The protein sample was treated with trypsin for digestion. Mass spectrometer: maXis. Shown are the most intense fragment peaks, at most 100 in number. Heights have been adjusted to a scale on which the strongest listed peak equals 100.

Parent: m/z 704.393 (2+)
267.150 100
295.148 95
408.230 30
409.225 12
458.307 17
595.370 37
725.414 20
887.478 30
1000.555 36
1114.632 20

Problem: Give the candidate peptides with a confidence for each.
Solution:
- FFILYEHGLLR (confidence 99%)

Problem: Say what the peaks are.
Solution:
y4	458.307
y5	595.370
y7	887.478
y8	1000.555
b2	295.148
b3	408.230
a2	267.150